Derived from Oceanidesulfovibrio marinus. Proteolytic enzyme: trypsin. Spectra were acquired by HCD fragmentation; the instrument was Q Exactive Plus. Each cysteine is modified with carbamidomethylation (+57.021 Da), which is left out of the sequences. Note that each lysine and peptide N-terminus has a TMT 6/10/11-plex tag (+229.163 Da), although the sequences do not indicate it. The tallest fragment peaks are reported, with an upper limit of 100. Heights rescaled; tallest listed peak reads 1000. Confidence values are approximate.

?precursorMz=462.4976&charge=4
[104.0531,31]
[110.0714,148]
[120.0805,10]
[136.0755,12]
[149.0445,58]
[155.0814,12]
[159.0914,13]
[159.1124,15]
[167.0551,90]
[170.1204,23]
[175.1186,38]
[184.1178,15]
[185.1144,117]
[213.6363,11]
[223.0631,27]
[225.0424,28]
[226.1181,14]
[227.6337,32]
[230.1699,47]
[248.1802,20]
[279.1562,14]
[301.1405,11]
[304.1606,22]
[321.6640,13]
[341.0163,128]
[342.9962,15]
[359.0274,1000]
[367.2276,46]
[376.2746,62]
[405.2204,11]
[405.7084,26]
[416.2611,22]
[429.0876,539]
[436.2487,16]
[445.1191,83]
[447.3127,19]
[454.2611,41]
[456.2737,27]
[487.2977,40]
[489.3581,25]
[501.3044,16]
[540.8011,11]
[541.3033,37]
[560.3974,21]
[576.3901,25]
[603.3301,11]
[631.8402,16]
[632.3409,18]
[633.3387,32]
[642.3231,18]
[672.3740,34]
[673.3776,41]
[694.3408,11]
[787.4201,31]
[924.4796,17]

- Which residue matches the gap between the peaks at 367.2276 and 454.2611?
  Gap: 87.0335 | Match: serine (S) | Residue mass: 87.0320

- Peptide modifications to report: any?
  None.

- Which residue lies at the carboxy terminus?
  It is arginine (R).

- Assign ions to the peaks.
  imm. H: 110.0714
intact tag: 230.1699
b1: 367.2276
y5: 673.3776
b2: 454.2611
y4: 487.2977
y1: 175.1186
b2++: 227.6337
imm. M: 104.0531
y6: 787.4201
b6++: 405.7084
y3: 416.2611
y11++ iso1: 632.3409
b4: 642.3231
y7: 924.4796
y11++: 631.8402
b2-H2O: 436.2487
b1++: 184.1178
b4++: 321.6640
imm. W: 159.0914
y10++: 603.3301

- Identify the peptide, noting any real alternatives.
  HSMGPALHNWALQR (0.99)

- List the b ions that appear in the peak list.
  b1, b2, b4 and b6.